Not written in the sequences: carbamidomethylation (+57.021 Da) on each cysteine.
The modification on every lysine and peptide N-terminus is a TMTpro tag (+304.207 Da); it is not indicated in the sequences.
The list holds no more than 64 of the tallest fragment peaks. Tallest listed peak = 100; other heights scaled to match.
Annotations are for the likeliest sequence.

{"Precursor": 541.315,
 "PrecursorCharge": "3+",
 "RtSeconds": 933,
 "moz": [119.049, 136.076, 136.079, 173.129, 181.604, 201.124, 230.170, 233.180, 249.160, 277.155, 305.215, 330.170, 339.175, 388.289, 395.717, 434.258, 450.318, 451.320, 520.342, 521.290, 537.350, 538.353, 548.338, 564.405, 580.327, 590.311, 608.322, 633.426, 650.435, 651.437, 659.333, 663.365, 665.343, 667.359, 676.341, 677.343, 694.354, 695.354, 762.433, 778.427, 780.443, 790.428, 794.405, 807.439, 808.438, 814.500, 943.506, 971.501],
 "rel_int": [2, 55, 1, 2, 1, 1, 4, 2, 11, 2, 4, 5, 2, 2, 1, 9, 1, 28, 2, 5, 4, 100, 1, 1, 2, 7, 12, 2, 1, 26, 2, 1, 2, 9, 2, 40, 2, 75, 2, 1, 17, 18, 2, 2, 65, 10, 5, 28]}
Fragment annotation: y(1) 451.320, y(2) 538.353, y(3) 651.437, y(4) 814.500, b(1) 434.258, b(2) 521.290, b(3) 608.322, b(4) 695.354, b(5) 808.438, b(6) 971.501, y(2)-18 520.342, y(3)-18 633.426, b(3)-18 590.311, b(4)-18 677.343, b(5)-18 790.428, a(3) 580.327, a(4) 667.359, a(5) 780.443, a(6) 943.506, int(SI-28) 173.129, int(SI) 201.124, int(IY-28) 249.160, int(IY) 277.155, imm Y 136.076, tag ion 305.215
Shortlist:
* ESSSIYISK [very strong, 99%]
Mods: only the fixed ones
Formula: C60[13C]14H122N12[15N]4O23
Monoisotopic mass: 1620.9220 Da
Matched intensity: 92%
Bond coverage: 8 of 8
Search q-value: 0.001
Measured neutral mass: 1620.923 Da
Order not shown by the fragments: none

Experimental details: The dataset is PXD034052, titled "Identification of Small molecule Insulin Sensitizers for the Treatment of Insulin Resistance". Biological source: Mus musculus. Protein cleavage by trypsin. Note that the data were acquired on Orbitrap Eclipse with HCD fragmentation.